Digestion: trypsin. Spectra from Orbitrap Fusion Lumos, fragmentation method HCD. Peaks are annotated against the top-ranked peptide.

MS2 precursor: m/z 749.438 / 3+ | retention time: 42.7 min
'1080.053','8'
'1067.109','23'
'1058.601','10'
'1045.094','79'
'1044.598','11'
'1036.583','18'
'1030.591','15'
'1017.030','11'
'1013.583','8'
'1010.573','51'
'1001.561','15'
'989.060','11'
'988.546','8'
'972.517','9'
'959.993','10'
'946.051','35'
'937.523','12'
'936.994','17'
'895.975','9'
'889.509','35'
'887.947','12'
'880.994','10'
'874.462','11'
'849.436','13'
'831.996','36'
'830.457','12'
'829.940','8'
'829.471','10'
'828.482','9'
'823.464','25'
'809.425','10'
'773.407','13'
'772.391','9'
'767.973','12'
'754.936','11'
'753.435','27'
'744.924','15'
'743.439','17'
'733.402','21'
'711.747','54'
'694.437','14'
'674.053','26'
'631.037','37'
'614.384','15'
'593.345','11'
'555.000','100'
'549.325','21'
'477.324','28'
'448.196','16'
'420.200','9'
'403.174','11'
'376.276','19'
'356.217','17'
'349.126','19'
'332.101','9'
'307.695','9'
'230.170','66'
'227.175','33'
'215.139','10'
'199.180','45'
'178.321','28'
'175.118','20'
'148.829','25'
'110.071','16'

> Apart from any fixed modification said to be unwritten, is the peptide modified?
Yes. Mods: a TMT 6/10/11-plex tag on K8 and a TMT 6/10/11-plex tag on K14.

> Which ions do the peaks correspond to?
175.118 [y1 +R], 1030.591 [y7], 694.437 [y8++ +K(tmt)], 767.973 [y9++ +F], 831.996 [y10++ +Q], 889.509 [y11++ +D], 946.051 [y12++ +L], 631.037 [y12+++], 1010.573 [y13++ +E], 674.053 [y13+++], 1067.109 [y14++ +L], 711.747 [y14+++], 227.175 [b2 +IL], 356.217 [b3 +E], 1036.583 [b14++], 828.482 [y5-NH3], 1013.583 [y7-NH3], 823.464 [y10-NH3++], 880.994 [y11-NH3++], 937.523 [y12-NH3++], 1001.561 [y13-H2O++], 1058.601 [y14-NH3++], 199.180 [a2], 743.439 [parent-H2O+++], 230.170 [tag ion]

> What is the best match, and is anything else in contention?
ILELDQFK(tmt)GQQGQK(tmt)R
Probability: 99%
Lower-ranked matches: -